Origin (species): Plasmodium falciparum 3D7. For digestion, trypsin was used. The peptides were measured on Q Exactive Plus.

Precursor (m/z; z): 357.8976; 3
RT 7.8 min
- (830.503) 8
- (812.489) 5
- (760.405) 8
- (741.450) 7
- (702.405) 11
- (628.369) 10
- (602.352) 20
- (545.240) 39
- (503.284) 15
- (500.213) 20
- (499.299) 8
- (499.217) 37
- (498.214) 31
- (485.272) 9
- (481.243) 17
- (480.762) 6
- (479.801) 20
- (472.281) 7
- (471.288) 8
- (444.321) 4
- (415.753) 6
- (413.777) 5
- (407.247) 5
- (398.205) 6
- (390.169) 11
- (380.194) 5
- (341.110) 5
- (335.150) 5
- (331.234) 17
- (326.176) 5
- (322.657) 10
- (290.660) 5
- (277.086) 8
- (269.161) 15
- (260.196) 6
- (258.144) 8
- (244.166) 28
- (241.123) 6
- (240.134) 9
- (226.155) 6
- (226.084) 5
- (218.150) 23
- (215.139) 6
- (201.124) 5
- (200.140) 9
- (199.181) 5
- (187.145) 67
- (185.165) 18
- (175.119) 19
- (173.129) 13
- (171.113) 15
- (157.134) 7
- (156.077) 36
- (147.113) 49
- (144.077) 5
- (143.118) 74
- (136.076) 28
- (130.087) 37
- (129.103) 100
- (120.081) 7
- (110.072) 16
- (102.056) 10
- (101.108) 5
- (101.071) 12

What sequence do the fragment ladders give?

Since the precursor at m/z 357.8976 has charge 3+, its neutral mass is 1070.671 Da.

Stepping through the y ions from the C-terminus, beginning from water plus a proton (19.018):
y1 147.113: +128.095 = K
y2 218.150: +71.037 = A
y3 331.234: +113.084 = L/I
y4 444.321: +113.087 = L/I
y6 702.405: +258.084 = perhaps E + E
y7 830.503: +128.098 = K
Between the last y ion and the whole peptide (MH+): 241.18 = possibly K + L/I

b series, N-terminal residue first, counted from a proton (1.007):
b ion 628.369: +627.362 = residues left unassigned
b ion 741.450: +113.081 = L/I
Spacing between the final b ion and MH+ minus water: 312.22 = perhaps R + R

What the steps support is {241.18}K{258.084}LLAK; they leave the rest open. L stands for leucine or isoleucine, which have the same mass.

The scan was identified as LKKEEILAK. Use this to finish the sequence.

The gap of 241.18 is LK, calculated 241.179.
The gap of 258.084 is EE, calculated 258.085.
Total: 1070.670 Da calculated, 1070.671 Da from the precursor.

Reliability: very strong
Ions assigned:
101.108	imm. K
102.056	imm. E
129.103	y1-H2O
130.087	y1-NH3
147.113	y1
200.140	y2-H2O
201.124	y2-NH3
218.150	y2
331.234	y3
407.247	y7-NH3^2
415.753	y7^2
444.321	y4
471.288	y8-NH3^2
479.801	y8^2
628.369	b5
702.405	y6
741.450	b6
812.489	y7-H2O
830.503	y7